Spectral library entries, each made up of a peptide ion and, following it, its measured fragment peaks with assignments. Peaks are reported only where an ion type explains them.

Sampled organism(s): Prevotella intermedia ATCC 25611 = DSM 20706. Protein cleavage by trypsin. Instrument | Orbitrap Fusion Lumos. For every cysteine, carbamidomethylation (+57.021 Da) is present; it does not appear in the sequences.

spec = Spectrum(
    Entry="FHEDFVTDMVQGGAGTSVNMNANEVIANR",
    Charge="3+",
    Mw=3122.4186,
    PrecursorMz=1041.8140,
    mass=[120.081, 175.119, 186.087, 228.133, 285.134, 360.199, 473.284, 572.351, 676.274, 775.342, 815.439, 886.474, 991.419, 1000.519, 1122.458, 1131.556, 1221.527, 1222.534, 1245.604, 1349.587, 1431.695],
    intensity=[184, 320, 215, 189, 206, 597, 602, 336, 370, 708, 446, 484, 762, 649, 546, 471, 493, 519, 1000, 302, 403],
    annotation=["F immonium", "y1", "int(QG)", "int(VQ)", "b2", "y3", "y4", "y5", "b5", "b6", "y7", "y8", "b8", "y9", "b9", "y10", "b10", "b10 iso1", "y11", "b11", "y13"]
)
How sure: firm

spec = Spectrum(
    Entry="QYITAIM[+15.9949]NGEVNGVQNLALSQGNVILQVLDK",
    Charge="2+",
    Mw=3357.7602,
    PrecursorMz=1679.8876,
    mass=[147.113, 242.150, 262.086, 262.140, 264.134, 274.119, 292.129, 341.219, 375.224, 405.214, 433.212, 446.204, 448.151, 474.293, 488.250, 489.236, 506.261, 549.303, 559.288, 560.274, 577.299, 584.341, 585.326, 602.352, 672.372, 673.358, 690.383, 715.436, 820.397, 828.520, 837.418, 927.588, 991.461, 1041.629, 1098.653, 1120.507, 1137.525, 1209.688, 1226.710, 1313.743, 1390.641, 1426.826, 1497.862, 1610.947, 1724.987, 1725.993, 1836.021, 1853.051, 1854.050],
    intensity=[96, 113, 103, 231, 143, 97, 264, 158, 450, 187, 133, 112, 129, 558, 123, 166, 87, 84, 266, 282, 358, 124, 200, 520, 123, 313, 206, 1000, 97, 790, 107, 178, 170, 161, 550, 125, 136, 147, 237, 887, 105, 430, 462, 162, 158, 197, 150, 98, 141],
    annotation=["y1", "int(LQ)", "int(M[+15.9949]N)", "y2", "a2", "b2-18", "b2", "int(LQV)", "y3", "b3", "int(TAIM[+15.9949])", "int(AIM[+15.9949]N)", "int(M[+15.9949]NGE)", "y4", "b4-18", "b4-17", "b4", "a5", "b5-18", "b5-17", "b5", "y5-18", "y5-17", "y5", "b6-18", "b6-17", "b6", "y6", "b7-17", "y7", "b7", "y8", "b9-17", "y9", "y10", "b10-17", "b10", "y11-17", "y11", "y12", "b13-17", "y13", "y14", "y15", "y16", "y16 iso1", "y17-17", "y17", "y17 iso1"]
)
How sure: firm